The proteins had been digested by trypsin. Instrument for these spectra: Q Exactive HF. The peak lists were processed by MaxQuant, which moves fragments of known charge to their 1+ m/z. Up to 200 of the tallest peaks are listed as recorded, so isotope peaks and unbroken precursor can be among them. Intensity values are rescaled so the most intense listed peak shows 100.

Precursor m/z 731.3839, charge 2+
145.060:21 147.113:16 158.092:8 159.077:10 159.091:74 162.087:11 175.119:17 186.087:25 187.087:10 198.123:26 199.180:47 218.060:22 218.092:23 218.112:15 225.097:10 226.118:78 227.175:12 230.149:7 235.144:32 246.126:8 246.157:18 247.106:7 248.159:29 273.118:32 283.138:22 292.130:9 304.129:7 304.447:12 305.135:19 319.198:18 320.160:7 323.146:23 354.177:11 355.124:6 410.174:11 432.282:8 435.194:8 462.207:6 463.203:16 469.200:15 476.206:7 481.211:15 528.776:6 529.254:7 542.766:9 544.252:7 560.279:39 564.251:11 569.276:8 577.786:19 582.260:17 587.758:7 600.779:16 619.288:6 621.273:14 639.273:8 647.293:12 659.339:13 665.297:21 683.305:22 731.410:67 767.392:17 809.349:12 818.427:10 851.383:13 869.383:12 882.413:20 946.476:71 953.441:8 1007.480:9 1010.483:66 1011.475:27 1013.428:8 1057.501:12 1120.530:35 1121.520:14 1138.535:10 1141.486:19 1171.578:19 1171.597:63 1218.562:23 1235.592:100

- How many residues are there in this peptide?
  Residues: 14.

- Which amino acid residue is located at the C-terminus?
  Lysine, K.

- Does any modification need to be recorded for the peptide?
  Yes. Modification list: oxidation on M10.

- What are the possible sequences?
  IIPQGADSTM[Oxidation]LATK
P(correct): 0.99

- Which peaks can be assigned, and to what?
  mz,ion
147.113,y1 +K
248.159,y2 +T
319.198,y3 +A
432.282,y4 +L
767.392,y7 +STM[Oxidation]
882.413,y8 +D
953.441,y9 +A
1010.483,y10 +G
1138.535,y11 +Q
1235.592,y12 +P
227.175,b2 +II
230.149,y2-H2O
818.427,y8-CH4SO
946.476,y10-CH4SO
1120.530,y11-H2O
1171.597,y12-CH4SO
1218.562,y12-NH3
199.180,a2
283.138,int PQG
354.177,int PQGA
469.200,int PQGAD

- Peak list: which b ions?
  b2.

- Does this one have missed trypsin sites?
  No missed sites.

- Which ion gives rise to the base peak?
  The peak at m/z 1235.592 is y12: the last 12 residues (PQGADSTMLATK), charge 1+.